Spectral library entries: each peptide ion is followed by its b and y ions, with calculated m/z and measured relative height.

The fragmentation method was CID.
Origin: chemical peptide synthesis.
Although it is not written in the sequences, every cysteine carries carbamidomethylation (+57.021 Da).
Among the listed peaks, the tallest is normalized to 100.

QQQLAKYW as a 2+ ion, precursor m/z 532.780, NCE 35
205.097 | 26 <y(1)>
257.124 | 7 <b(2)>
368.160 | 100 <y(2)>
404.721 | 11 <y(6)^2>
430.735 | 11 <b(7)^2>
468.751 | 4 <y(7)^2>
496.255 | 100 <y(3)>
498.267 | 7 <b(4)>
567.293 | 70 <y(4)>
569.304 | 7 <b(5)>
680.377 | 30 <y(5)>
697.399 | 7 <b(6)>
808.435 | 15 <y(6)>
860.462 | 19 <b(7)>

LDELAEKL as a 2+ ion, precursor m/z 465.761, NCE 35
132.102 | 1 <y(1)>
229.118 | 42 <b(2)>
260.197 | 23 <y(2)>
351.705 | 2 <y(6)^2>
358.161 | 37 <b(3)>
389.239 | 17 <y(3)>
400.213 | 50 <b(7)^2>
409.219 | 100 <y(7)^2>
460.277 | 26 <y(4)>
471.245 | 6 <b(4)>
542.282 | 10 <b(5)>
573.361 | 33 <y(5)>
671.325 | 24 <b(6)>
702.403 | 73 <y(6)>
799.420 | 36 <b(7)>
817.430 | 31 <y(7)>

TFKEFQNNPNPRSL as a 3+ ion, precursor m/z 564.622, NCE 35
219.134 | 2 <y(2)>
236.648 | 2 <y(4)^2>
249.123 | 8 <b(2)>
342.195 | 74 <y(6)^2>
375.235 | 4 <y(3)>
377.218 | 3 <b(3)>
391.198 | 6 <b(6)^2>
399.217 | 8 <y(7)^2>
448.219 | 7 <b(7)^2>
456.238 | 8 <y(8)^2>
472.288 | 60 <y(4)>
505.241 | 35 <b(8)^2>
506.261 | 14 <b(4)>
520.268 | 15 <y(9)^2>
553.767 | 100 <b(9)^2>
586.331 | 8 <y(5)>
593.802 | 8 <y(10)^2>
610.788 | 33 <b(10)^2>
653.329 | 3 <b(5)>
658.323 | 3 <y(11)^2>
659.315 | 3 <b(11)^2>
683.383 | 72 <y(6)>
722.371 | 26 <y(12)^2>
737.365 | 8 <b(12)^2>
780.881 | 19 <b(13)^2>
781.388 | 16 <b(6)>
795.905 | 3 <y(13)^2>
797.426 | 6 <y(7)>
895.431 | 6 <b(7)>
911.469 | 2 <y(8)>
1009.474 | 17 <b(8)>

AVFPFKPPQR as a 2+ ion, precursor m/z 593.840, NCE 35
175.119 | 2 <y(1)>
303.178 | 4 <y(2)>
313.193 | 4 <y(5)^2>
318.181 | 9 <b(3)>
386.727 | 4 <y(6)^2>
400.230 | 2 <y(3)>
415.234 | 2 <b(4)>
435.253 | 71 <y(7)^2>
497.283 | 71 <y(4)>
508.787 | 100 <y(8)^2>
558.322 | 3 <y(9)^2>
562.302 | 5 <b(5)>
625.378 | 13 <y(5)>
690.397 | 2 <b(6)>
772.446 | 9 <y(6)>
869.499 | 45 <y(7)>
884.503 | 4 <b(8)>
1012.561 | 3 <b(9)>
1016.568 | 4 <y(8)>

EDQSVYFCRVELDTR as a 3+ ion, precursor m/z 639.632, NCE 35
276.167 | 4 <y(2)>
373.135 | 1 <b(3)>
391.194 | 1 <y(3)>
444.749 | 3 <y(7)^2>
460.167 | 1 <b(4)>
504.278 | 4 <y(4)>
524.764 | 13 <y(8)^2>
559.236 | 3 <b(5)>
593.253 | 2 <b(9)^2>
598.298 | 15 <y(9)^2>
633.320 | 6 <y(5)>
679.830 | 100 <y(10)^2>
729.364 | 10 <y(11)^2>
732.389 | 3 <y(6)>
772.880 | 15 <y(12)^2>
821.364 | 2 <b(13)^2>
836.909 | 4 <y(13)^2>
894.423 | 3 <y(14)^2>

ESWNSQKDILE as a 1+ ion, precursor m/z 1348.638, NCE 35
517.204 | 1 <b(4)>
604.236 | 2 <b(5)>
617.350 | 14 <y(5)>
732.295 | 6 <b(6)>
745.409 | 2 <y(6)>
832.441 | 8 <y(7)>
860.390 | 8 <b(7)>
946.484 | 6 <y(8)>
975.417 | 35 <b(8)>
1088.501 | 100 <b(9)>
1132.563 | 9 <y(9)>
1201.585 | 80 <b(10)>
1219.595 | 13 <y(10)>

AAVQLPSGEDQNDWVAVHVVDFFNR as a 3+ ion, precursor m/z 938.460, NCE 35
483.293 | 6 <b(5)>
583.299 | 2 <y(4)>
980.969 | 2 <y(16)^2>
1033.521 | 1 <y(8)>
1074.001 | 3 <y(18)^2>
1116.040 | 1 <b(21)^2>
1117.517 | 2 <y(19)^2>
1166.043 | 100 <y(20)^2>
1222.585 | 13 <y(21)^2>
1286.614 | 2 <y(22)^2>

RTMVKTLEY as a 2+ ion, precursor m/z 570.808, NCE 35
182.081 | 7 <y(1)>
258.156 | 2 <b(2)>
311.124 | 10 <y(2)>
327.179 | 2 <y(5)^2>
359.207 | 4 <b(6)^2>
376.713 | 2 <y(6)^2>
389.197 | 13 <b(3)>
415.749 | 10 <b(7)^2>
424.208 | 8 <y(3)>
442.233 | 2 <y(7)^2>
480.271 | 66 <b(8)^2>
488.265 | 100 <b(4)>
525.255 | 6 <y(4)>
616.360 | 76 <b(5)>
653.350 | 11 <y(5)>
717.408 | 20 <b(6)>
752.419 | 2 <y(6)>
830.492 | 69 <b(7)>
883.459 | 1 <y(7)>
959.534 | 6 <b(8)>
984.507 | 4 <y(8)>